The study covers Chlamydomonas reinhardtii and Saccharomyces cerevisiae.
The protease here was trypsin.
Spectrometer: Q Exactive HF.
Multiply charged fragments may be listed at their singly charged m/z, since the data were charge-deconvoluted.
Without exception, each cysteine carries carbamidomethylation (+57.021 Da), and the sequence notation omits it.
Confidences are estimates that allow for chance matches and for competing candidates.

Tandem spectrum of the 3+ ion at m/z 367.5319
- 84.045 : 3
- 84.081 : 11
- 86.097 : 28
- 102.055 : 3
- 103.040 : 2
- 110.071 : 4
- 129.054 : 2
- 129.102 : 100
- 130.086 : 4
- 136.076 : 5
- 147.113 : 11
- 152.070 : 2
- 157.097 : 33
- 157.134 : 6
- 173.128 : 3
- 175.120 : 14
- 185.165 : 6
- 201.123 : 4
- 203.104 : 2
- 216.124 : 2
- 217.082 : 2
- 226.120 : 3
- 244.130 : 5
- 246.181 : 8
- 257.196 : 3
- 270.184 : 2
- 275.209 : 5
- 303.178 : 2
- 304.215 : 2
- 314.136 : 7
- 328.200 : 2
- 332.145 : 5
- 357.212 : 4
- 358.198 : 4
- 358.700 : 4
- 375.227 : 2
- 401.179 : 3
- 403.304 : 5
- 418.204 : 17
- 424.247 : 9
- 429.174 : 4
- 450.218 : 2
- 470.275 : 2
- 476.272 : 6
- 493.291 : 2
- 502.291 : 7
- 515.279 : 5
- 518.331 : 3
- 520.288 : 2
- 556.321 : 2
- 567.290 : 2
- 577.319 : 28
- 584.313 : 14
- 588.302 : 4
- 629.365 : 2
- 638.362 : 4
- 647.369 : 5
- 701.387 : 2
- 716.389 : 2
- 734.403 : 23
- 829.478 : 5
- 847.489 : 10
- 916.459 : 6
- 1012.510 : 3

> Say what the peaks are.
86.097 -> imm. L/I; 418.204 -> y3; 175.120 -> y1; 584.313 -> b5; 916.459 -> y7; 157.134 -> a2; 515.279 -> y8^2; 84.045 -> imm. E-H2O; 102.055 -> imm. E; 401.179 -> y3-NH3; 1012.510 -> y8-NH3; 567.290 -> b5-NH3; 450.218 -> y7-NH3^2; 470.275 -> b4; 556.321 -> a5

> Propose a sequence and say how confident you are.
1. ALRENVNER [0.99]

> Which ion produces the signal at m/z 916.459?
That peak, m/z 916.459, is y7: the last 7 residues (RENVNER), charge 1+.

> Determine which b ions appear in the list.
b4 and b5.

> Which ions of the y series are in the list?
y1, y3, y7 and y8.

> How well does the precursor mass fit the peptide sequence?
A theoretical m/z of 367.5317 puts the error at +0.4 ppm.